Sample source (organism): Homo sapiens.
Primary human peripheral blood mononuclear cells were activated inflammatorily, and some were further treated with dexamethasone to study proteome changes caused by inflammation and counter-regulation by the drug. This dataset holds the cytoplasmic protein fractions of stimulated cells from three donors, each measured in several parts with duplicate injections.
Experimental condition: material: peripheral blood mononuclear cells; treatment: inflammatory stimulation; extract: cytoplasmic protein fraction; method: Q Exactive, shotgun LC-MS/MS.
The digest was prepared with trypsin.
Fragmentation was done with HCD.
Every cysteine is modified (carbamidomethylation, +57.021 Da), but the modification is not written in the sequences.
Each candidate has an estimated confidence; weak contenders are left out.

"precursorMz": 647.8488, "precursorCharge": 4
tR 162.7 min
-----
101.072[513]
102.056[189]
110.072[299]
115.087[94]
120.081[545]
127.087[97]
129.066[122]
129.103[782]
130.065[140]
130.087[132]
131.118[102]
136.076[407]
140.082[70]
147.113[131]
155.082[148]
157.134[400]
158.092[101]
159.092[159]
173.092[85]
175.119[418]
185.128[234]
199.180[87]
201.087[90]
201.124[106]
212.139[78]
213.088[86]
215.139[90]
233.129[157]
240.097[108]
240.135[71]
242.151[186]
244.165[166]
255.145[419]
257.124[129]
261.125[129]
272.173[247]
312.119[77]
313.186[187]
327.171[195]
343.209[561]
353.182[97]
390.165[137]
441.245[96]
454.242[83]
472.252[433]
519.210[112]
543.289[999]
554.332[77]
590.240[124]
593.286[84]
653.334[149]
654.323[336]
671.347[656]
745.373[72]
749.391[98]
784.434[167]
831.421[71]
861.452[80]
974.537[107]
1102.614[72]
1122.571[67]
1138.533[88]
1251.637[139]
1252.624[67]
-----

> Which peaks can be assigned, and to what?
101.07 immonium Q, 102.06 immonium E, 136.08 immonium Y, 157.13 a2, 158.09 y1-17, 173.09 internal-EA-28, 175.12 y1, 185.13 b2, 201.09 internal-EA, 233.13 internal-PY-28, 242.15 internal-LQ, 255.15 y2-17, 257.12 internal-QQ, 261.13 internal-PY, 272.17 y2, 313.19 b3, 327.17 y6-18(2+), 343.21 y3, 390.17 internal-PYE, 441.25 b4, 454.24 y4-18, 472.25 y4, 519.21 internal-PYEE, 543.29 y5, 554.33 b5, 653.33 y6-18, 654.32 y6-17, 671.35 y6, 749.39 b19(3+), 784.43 y7, 974.54 b8, 1102.61 b9

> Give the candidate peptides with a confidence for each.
{"ALQQLEKYKPYEEALLQAEAPR": "99%"}

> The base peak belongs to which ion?
m/z 543.289: y5, the last 5 residues (AEAPR), charge 1+.

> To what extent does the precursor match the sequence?
That is an error of +0.6 ppm, since the calculated m/z is 647.8484.

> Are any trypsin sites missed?
Yes, 1: after K7.

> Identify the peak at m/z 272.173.
The peak at m/z 272.173 is the ion y2, which here means the last 2 residues (PR), charge 1+.